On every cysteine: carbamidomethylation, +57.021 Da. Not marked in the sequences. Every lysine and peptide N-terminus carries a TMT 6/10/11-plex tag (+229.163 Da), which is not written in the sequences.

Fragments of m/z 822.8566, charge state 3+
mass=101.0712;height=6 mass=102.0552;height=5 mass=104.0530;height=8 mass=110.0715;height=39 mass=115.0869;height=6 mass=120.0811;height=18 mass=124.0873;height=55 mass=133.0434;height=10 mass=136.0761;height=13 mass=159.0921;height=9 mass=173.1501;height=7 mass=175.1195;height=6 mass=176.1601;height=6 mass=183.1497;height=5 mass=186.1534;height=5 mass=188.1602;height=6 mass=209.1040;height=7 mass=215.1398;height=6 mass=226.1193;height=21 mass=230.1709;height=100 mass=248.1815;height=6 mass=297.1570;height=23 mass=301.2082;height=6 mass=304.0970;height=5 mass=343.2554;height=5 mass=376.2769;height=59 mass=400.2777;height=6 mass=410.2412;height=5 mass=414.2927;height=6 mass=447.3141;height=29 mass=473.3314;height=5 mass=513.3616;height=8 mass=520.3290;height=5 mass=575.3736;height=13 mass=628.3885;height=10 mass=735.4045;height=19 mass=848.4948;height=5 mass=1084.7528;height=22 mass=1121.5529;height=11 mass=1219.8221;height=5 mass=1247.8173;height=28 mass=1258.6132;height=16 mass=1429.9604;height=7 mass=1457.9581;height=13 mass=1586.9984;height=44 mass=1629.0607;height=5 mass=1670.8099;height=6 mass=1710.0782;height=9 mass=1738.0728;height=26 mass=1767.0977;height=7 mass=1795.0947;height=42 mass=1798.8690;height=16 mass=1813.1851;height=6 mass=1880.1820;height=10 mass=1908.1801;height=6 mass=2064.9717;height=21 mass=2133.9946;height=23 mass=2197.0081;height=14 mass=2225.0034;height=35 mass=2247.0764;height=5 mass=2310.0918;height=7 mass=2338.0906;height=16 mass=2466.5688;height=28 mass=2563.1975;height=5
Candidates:
  LEVKKETLLAMFK (confidence 90%)
Molecular formula: C104[13C]16H204N20[15N]4O27S | Calculated mass: 2465.5467 Da | Matched intensity: 24% | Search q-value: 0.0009 | Taxon: Homo sapiens | Order taken from the database: E2-L8, L9-A10, M11-F12
Marked peaks: 102.06 is immonium E | 104.05 is immonium M | 120.08 is immonium F | 230.17 is intact tag | 343.26 is b1 | 376.28 is y1 | 1629.06 is b8 | 1813.19 is b10 | 2466.57 is prec

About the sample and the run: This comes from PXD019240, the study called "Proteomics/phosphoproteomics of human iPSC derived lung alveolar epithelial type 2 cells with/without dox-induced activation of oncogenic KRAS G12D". The biological material was derived from Homo sapiens. Conditions of this sample: strain: iPSC line with NKX2-1 GFP and SFTPC tdTomato reporters; material: iPSC-derived alveolar epithelial type 2 cells; genotype: doxycycline-inducible KRAS G12D in AAVS1; extract: whole proteome; tmt mix: doxycycline vs vehicle. For digestion, trypsin was used. Data acquired on Q Exactive HF-X. These are deconvoluted peaks, so an ion of higher charge, the precursor included, can appear at its 1+ m/z.